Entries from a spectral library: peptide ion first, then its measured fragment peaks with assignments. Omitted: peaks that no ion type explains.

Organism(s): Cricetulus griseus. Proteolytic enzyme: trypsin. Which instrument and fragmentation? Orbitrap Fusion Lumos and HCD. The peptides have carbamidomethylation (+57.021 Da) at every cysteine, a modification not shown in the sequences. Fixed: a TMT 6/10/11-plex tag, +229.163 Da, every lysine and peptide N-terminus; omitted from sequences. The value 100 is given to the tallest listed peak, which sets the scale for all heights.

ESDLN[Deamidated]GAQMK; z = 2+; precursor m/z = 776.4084
<peaks>
230.170/100 <tag ion>
561.271/87 <b3>
763.433/74 <y5>
789.382/66 <b5>
376.276/43 <y1>
1045.501/31 <b8>
991.542/28 <y7>
359.213/27 <b1>
917.441/25 <b7>
507.316/22 <y2>
331.218/21 <a1>
846.403/21 <b6>
878.458/20 <y6>
635.374/17 <y3>
674.356/16 <b4>
889.446/14 <a7>
1193.599/13 <y9>
446.245/12 <b2>
1176.542/10 <b9>
618.347/9 <y3-NH3>
706.412/9 <y4>
767.404/8 <precursor-H2O^2>
1106.570/6 <y8>
1017.506/6 <a8>
543.260/5 <b3-H2O>
</peaks>
Posterior probability: 0.99

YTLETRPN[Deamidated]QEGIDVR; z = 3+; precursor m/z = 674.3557
<peaks>
274.187/100 <y2>
603.322/48 <b8^2>
230.170/33 <tag ion>
816.421/21 <y7>
175.119/21 <y1>
736.408/19 <b4>
874.438/15 <b13^2>
607.365/9 <b3>
494.282/8 <b2>
393.234/8 <b1>
470.235/8 <int TRPN[Deamidated]>
497.282/7 <b6^2>
799.396/6 <y7-NH3>
257.161/5 <y2-NH3>
158.092/5 <y1-NH3>
976.533/5 <b6-NH3>
559.320/5 <y5>
365.239/4 <a1>
1028.500/4 <y9>
760.383/4 <b11^2>
798.410/3 <y7-H2O>
931.449/3 <y8>
213.087/3 <int PN[Deamidated]>
643.329/3 <y11^2>
688.361/3 <y6>
667.351/3 <b9^2>
837.455/2 <b5>
</peaks>
Posterior probability: 0.99

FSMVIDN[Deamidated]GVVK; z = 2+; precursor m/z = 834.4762
<peaks>
230.170/100 <tag ion>
376.276/51 <y1>
595.311/39 <b3>
631.434/39 <y4>
694.380/35 <b4>
464.270/27 <b2>
1037.517/24 <b7>
475.344/21 <y2>
922.490/21 <b6>
1094.539/20 <b8>
377.239/20 <b1>
349.244/16 <a1>
746.461/15 <y5>
861.488/14 <y6>
567.317/14 <a3>
120.081/12 <immonium F>
974.572/12 <y7>
807.464/12 <b5>
1193.606/12 <b9>
666.385/12 <a4>
1291.712/8 <y10>
1165.612/7 <a9>
577.301/6 <b3-H2O>
1073.640/6 <y8>
1292.677/6 <b10>
436.276/6 <a2>
574.413/4 <y3>
1204.682/3 <y9>
318.148/3 <int SMV>
</peaks>
Posterior probability: 0.99